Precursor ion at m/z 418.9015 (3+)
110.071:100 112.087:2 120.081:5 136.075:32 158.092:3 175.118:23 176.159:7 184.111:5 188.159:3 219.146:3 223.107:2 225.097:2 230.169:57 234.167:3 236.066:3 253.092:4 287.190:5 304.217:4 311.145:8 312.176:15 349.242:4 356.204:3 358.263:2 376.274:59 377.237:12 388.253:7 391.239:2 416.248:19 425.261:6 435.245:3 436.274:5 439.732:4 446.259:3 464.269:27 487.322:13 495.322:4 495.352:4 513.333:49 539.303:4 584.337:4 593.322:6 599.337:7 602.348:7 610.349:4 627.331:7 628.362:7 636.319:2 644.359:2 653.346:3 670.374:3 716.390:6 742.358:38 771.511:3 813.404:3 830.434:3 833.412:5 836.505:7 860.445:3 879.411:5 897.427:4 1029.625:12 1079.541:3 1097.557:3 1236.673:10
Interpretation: (+229.16)-WVSNNLHR
Confidence: 99%
Modifications: a TMT 6/10/11-plex tag on the N-terminus | Calculated monoisotopic mass: 1253.6832 Da | Precursor mass error: -0.4 ppm | Intensity explained: 41% | Backbone bonds with an ion: 6 of 7 | Organism: Nematostella vectensis | Measured neutral mass: 1253.683 Da
Fragment ions:
110.071 imm H
112.087 imm R-NH3
158.092 y1-NH3+
175.118 y1+
230.169 whole tag
312.176 y2+
388.253 a1+
416.248 b1+
425.261 y3+
487.322 a2+
539.303 y4+
584.337 b3-H2O+
602.348 b3+
636.319 y5-NH3+
653.346 y5+
716.390 b4+
813.404 b5-NH3+
830.434 b5+

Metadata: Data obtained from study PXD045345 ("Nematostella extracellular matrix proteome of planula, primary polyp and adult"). Sample: Nematostella vectensis. The study defines the extracellular matrix proteome (matrisome) of the sea anemone Nematostella vectensis and how it changes across life stages. Decellularized mesoglea from planula larvae (3 dpf), primary polyps (10 dpf) and adults was analysed in biological triplicates by TMT9plex quantitative proteomics with high pH fractionation. Experimental condition: material: decellularized mesoglea (extracellular matrix). The peptides result from digestion with trypsin. Which instrument? Q Exactive.